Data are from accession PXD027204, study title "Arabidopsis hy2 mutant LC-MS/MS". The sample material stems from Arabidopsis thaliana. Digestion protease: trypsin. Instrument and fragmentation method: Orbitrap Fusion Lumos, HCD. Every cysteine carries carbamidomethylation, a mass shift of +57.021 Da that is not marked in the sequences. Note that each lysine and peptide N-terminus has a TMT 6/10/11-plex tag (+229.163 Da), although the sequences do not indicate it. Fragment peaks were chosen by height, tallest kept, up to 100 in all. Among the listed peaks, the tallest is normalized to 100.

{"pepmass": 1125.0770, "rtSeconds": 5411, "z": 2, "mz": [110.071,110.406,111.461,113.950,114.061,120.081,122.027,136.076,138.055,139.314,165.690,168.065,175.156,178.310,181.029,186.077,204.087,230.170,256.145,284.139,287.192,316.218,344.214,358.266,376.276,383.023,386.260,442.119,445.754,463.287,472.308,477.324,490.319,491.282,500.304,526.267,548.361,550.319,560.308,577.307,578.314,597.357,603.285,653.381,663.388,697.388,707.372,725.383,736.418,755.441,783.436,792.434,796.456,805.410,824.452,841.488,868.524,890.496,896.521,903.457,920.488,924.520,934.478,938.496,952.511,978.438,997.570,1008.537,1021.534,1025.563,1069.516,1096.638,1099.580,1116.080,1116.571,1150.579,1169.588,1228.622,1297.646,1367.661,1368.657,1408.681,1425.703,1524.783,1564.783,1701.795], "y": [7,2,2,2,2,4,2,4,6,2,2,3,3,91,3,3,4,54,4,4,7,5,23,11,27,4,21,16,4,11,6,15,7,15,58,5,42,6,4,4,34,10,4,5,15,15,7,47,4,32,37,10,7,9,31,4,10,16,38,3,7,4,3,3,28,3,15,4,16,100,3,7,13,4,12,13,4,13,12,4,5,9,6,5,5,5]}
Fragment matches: y1 = 376.276 | y2 = 477.324 | y3 = 548.361 | y4 = 663.388 | y5 = 792.434 | y6 = 920.488 | y7 = 1021.534 | y8 = 1150.579 | y9 = 1297.646 | y10 = 1425.703 | y11 = 1524.783 | b1 = 344.214 | b2 = 491.282 | b3 = 578.314 | b4 = 725.383 | b5 = 824.452 | b6 = 952.511 | b7 = 1099.580 | b8 = 1228.622 | b12 = 1701.795 | y1-H2O = 358.266 | y6-NH3 = 903.457 | y10-NH3 = 1408.681 | b3-H2O = 560.308 | b4-H2O = 707.372 | a1 = 316.218 | a2 = 463.287 | a3 = 550.319 | a4 = 697.388 | a5 = 796.456 | a6 = 924.520 | parent-H2O^2+ = 1116.080 | parent-NH3^2+ = 1116.571 | imm(F) = 120.081 | tag ion = 230.170
Assignment: NFSFVQFETQEDATK
Probability: 0.99
Modifications: only the fixed ones | Chemical formula: C96[13C]8H155N21[15N]2O32 | Theoretical neutral mass: 2248.1418 Da | Matched intensity: 47% | Backbone bonds with an ion: 14 of 14 | Measured neutral mass: 2248.139 Da | Order not fixed by the main ion series: none